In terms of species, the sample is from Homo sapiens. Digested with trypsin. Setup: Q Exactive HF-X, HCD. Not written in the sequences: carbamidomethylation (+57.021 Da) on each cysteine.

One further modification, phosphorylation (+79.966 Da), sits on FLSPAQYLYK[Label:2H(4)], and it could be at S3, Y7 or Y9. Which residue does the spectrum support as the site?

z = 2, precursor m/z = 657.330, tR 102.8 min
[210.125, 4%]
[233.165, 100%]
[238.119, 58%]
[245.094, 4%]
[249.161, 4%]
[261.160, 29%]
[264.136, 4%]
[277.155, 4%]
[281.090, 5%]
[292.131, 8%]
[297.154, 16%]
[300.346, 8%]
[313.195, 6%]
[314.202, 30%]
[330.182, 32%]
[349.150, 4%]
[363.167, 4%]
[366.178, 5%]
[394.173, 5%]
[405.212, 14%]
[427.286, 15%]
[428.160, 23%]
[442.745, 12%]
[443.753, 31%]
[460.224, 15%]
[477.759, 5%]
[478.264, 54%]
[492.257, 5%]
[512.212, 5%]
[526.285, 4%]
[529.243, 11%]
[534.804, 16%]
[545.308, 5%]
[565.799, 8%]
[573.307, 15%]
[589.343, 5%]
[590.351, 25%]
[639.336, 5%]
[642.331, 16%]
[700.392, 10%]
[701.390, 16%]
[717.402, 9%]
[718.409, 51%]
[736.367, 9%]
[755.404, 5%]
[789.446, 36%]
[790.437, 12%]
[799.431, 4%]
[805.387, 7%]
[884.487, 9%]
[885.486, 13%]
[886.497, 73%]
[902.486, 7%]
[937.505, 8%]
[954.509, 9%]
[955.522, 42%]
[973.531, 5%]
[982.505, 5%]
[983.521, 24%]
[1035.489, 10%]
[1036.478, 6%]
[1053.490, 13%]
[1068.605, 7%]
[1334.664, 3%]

Site = S3; peptide = FLS[Phospho]PAQYLYK[Label:2H(4)]. Evidence: y5 at 718.409, y6 at 789.446 and y7 at 886.497. Fits S3. Does not fit Y7. Supporting ion data: y5 at 718.409, y6 at 789.446 and y7 at 886.497. Fit: S3, not Y9.

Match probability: 99%
Annotated peaks:
- 233.165: a2
- 249.161: internal-YL-CO
- 261.160: b2
- 264.136: internal-QY-CO
- 277.155: internal-YL
- 281.090: internal-LS[Phospho]
- 292.131: internal-QY
- 297.154: internal-PAQ
- 314.202: y2
- 330.182: b3-H3PO4
- 363.167: internal-AQY
- 405.212: internal-QYL
- 427.286: y3
- 428.160: b3
- 443.753: y7²⁺
- 478.264: y8-H3PO4²⁺
- 534.804: y9-H3PO4²⁺
- 573.307: internal-PAQYL
- 590.351: y4
- 718.409: y5
- 736.367: internal-PAQYLY
- 789.446: y6
- 886.497: y7
- 902.486: b8-H3PO4
- 955.522: y8-H3PO4
- 1035.489: y8-H2O
- 1036.478: y8-NH3
- 1053.490: y8
- 1068.605: y9-H3PO4